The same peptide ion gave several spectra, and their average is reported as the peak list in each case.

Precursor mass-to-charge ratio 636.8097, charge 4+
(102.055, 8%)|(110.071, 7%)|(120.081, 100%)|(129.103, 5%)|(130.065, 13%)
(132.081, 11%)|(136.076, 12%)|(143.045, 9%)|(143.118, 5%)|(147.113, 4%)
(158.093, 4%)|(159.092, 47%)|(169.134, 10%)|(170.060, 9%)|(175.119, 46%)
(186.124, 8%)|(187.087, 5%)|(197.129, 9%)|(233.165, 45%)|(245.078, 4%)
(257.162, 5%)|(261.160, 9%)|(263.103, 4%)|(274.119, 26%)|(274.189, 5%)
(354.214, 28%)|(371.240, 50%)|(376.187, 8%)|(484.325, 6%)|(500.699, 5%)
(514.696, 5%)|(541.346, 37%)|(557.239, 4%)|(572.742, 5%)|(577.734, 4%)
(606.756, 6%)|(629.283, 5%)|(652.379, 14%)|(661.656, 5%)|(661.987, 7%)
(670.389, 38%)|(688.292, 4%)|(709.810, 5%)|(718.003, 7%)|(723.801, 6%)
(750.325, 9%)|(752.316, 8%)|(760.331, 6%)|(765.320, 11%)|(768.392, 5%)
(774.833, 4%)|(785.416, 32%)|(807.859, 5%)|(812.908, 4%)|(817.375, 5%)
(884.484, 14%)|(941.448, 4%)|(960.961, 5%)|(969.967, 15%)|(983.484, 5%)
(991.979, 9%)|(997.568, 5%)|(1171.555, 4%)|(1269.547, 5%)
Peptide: LFDWGGAENLAYATLVDEGIPVR, carrying a potassium ion in place of a proton (+37.956 Da) at an undetermined site
Assignment confidence: 0.99
Alternative assignments: none close
Source protein: 2-oxoglutarate dehydrogenase E1 component (sucA, P0AFG3)
Location: 590-612
Protein's organism: Escherichia coli
Annotation: 175.12 -> y1 | 274.19 -> y2 | 371.24 -> y3 | 186.12 -> y3++ | 484.33 -> y4 | 541.35 -> y5 | 670.39 -> y6 | 785.42 -> y7 | 884.48 -> y8 | 997.57 -> y9 | 991.98 -> y19++ | 261.16 -> b2 | 376.19 -> b3 | 158.09 -> y1-NH3 | 257.16 -> y2-NH3 | 354.21 -> y3-NH3 | 652.38 -> y6-H2O | 768.39 -> y7-NH3 | 233.17 -> a2 | 169.13 -> int. PV-CO | 197.13 -> int. PV | 245.08 -> int. DE | 263.10 -> int. FD | 102.06 -> immonium E | 120.08 -> immonium F | 136.08 -> immonium Y | 159.09 -> immonium W

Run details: Sample species: Escherichia coli. Fragmentation = HCD.